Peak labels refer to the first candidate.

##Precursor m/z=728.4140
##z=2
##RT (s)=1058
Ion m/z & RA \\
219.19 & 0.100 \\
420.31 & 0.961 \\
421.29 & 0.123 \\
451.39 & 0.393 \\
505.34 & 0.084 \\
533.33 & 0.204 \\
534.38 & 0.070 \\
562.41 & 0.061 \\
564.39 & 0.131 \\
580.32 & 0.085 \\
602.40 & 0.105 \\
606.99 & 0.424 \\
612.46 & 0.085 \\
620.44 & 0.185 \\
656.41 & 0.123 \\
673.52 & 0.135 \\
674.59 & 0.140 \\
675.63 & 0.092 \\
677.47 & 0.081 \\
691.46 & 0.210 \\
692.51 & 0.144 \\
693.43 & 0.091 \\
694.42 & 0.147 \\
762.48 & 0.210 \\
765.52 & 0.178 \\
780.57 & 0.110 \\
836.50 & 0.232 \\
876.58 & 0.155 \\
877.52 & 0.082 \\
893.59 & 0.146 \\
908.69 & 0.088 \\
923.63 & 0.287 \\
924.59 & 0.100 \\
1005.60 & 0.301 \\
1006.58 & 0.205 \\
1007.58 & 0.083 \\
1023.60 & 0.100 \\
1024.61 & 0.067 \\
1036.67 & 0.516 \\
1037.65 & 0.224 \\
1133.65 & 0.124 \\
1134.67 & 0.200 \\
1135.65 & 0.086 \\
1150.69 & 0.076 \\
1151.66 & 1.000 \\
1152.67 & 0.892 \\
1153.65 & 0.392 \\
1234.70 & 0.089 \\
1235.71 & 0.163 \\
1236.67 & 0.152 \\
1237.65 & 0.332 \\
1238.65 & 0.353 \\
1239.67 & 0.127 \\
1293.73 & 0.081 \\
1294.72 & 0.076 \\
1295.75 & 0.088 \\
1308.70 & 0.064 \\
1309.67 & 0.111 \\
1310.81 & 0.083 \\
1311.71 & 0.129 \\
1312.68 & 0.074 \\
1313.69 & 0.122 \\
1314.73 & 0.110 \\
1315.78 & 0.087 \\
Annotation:
451.39  y1 +K(itraq8)
580.32  y2 +E
694.42  y3 +N
765.52  y4 +A
836.50  y5 +A
923.63  y6 +S
1036.67  y7 +L
420.31  b1 +(itraq8)-D
533.33  b2 +L
620.44  b3 +S
691.46  b4 +A
762.48  b5 +A
876.58  b6 +N
1005.60  b7 +E
562.41  y2-H2O
677.47  y3-NH3
602.40  b3-H2O
673.52  b4-H2O
505.34  a2
421.29  b1 M+1
534.38  b2 M+1
877.52  b6 M+1
924.59  y6 M+1
1006.58  b7 M+1
1037.65  y7 M+1
Best candidate: (itraq8)-DLSAANEK(itraq8) 99%
Elemental formula: C48[13C]14H106N16[15N]2O21 | Calculated monoisotopic mass: 1454.8190 Da | Share of listed intensity explained: 43% | Bonds covered: 7 of 7 | Precursor neutral mass: 1454.813 Da

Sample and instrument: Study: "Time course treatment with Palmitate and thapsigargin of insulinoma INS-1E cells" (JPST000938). organism=Rattus rattus. Conditions of this sample: material: INS-1E insulinoma cells; strain: INS-1E. Digest: trypsin. Instrument and fragmentation method: LTQ Orbitrap Velos, CID. Low-resolution MS/MS; allow 0.5 m/z on fragment masses.